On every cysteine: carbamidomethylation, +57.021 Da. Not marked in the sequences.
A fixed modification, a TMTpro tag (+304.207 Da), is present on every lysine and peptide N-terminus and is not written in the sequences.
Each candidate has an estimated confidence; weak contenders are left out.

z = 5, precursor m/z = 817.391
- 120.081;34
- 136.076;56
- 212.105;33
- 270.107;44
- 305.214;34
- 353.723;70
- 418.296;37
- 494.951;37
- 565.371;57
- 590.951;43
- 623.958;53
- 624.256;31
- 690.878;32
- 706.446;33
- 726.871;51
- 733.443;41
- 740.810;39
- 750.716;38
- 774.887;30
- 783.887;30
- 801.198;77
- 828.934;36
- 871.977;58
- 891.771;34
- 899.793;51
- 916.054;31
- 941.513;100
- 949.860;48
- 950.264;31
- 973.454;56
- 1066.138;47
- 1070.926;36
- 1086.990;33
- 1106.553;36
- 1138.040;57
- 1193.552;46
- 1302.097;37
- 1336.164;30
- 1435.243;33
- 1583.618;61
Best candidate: LFPNSLDQTDMHGDSEYNIM[Oxidation]FGPDICGPGTK with an M+2 precursor
Assignment confidence: very weak
Close rivals: LFPNSLDQTDM[Oxidation]HGDSEYNIMFGPDICGPGTK with an M+2 precursor [very weak]; LFPNSLDQTDMHGDSEYNIMFGP[Oxidation]DICGPGTK with an M+2 precursor [very weak]
The site of the modification is ambiguous.
Measured neutral mass: 4081.919 Da (M+2 peak)
Ions assigned, assuming the first:
706.45 → y4
353.72 → y4(2+)
726.87 → y11(2+)
418.30 → b1 +L
565.37 → b2 +F
973.45 → b15-NH3(2+)
270.11 → internal-GPD
120.08 → imm(F)
136.08 → imm(Y)
305.21 → cleaved tag

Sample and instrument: The sample analysed here came from Homo sapiens. Recorded for this sample: run type: fraction series; material: spinal cord tissue; extract: high-pH reversed-phase peptide fraction; fraction: 87. Protease: trypsin. The instrument in this experiment was Orbitrap Astral; ions were fragmented by HCD.